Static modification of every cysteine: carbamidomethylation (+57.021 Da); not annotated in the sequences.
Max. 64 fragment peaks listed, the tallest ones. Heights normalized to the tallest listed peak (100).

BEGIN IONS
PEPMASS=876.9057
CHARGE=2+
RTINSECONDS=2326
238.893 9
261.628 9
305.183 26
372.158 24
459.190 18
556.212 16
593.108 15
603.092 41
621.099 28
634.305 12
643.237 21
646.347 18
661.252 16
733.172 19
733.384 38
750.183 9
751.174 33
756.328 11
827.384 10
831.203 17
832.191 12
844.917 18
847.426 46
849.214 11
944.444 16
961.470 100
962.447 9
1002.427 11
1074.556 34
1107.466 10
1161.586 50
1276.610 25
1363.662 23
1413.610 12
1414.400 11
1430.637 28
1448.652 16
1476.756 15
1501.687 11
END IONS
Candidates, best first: {"EM[Oxidation]LSDSLNNSNNIASK": "high, 99%"}
Chemical formula: C69H117N21O30S | Monoisotopic mass: 1751.7996 Da | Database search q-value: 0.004 | Organism: Plasmodium falciparum | Precursor neutral mass: 1751.797 Da | Order taken from the database: E1-L3, N11-I13, A14-K16
Fragment ions:
- y(3), 305.183
- b(3)-H2O, 372.158
- b(4)-H2O, 459.190
- y(6), 646.347
- b(6)-H2O, 661.252
- y(7), 733.384
- y(8), 847.426
- y(9)-NH3, 944.444
- y(9), 961.470
- b(9)-H2O, 1002.427
- y(10), 1074.556
- b(10), 1107.466
- y(11), 1161.586
- y(12), 1276.610
- y(13), 1363.662
- b(13)-H2O, 1430.637
- b(13), 1448.652

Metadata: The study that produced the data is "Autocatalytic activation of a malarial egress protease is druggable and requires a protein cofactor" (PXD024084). This one is from Plasmodium falciparum 3D7. Schizont lysates were immunoprecipitated with anti-HA magnetic beads, separated by SDS-PAGE, and Coomassie bands were excised and digested in-gel with trypsin. Nano-LC on a C18 EasySpray column, DDA on an Orbitrap Fusion Lumos. Sample details: material: schizonts (in human erythrocytes); extract: anti-HA immunoprecipitate, SDS-PAGE gel band; fraction: gel band C. The digest was prepared with trypsin. How were the spectra acquired? On Orbitrap Fusion Lumos, using CID.